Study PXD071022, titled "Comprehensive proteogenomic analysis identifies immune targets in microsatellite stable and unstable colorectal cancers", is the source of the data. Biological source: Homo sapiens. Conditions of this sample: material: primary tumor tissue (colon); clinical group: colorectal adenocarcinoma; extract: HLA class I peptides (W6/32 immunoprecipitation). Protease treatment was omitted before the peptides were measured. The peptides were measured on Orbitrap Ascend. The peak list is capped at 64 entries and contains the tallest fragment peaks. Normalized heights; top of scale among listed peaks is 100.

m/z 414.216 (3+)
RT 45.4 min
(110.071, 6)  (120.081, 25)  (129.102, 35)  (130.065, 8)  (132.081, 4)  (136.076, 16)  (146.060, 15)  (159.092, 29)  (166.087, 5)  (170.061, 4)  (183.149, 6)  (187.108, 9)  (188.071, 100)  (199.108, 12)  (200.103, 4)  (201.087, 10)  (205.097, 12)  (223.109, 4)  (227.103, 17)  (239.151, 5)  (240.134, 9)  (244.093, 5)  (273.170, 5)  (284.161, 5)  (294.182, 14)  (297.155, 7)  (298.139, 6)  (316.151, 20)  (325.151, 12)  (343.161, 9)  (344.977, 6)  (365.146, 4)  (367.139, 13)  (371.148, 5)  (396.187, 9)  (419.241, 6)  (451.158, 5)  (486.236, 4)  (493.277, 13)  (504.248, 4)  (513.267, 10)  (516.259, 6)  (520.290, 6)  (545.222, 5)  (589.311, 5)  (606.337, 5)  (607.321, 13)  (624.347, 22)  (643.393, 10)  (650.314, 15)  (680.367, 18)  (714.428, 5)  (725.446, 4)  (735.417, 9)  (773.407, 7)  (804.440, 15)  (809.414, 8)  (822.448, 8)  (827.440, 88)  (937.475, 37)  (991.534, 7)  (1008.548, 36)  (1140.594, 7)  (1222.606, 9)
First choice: RVYTSKSDVW (confident)
Modified residues: none | Molecular formula: C56H85N15O17
Ions assigned:
m/z 937.475: b8
m/z 159.092: Imm-W
m/z 120.081: b2-NH3++
m/z 136.076: Imm-Y
m/z 804.440: b7-H2O
m/z 607.321: b5
m/z 205.097: y1
m/z 735.417: b6
m/z 822.448: b7
m/z 419.241: b3
m/z 520.290: b4
m/z 589.311: b5-H2O
m/z 239.151: b2-NH3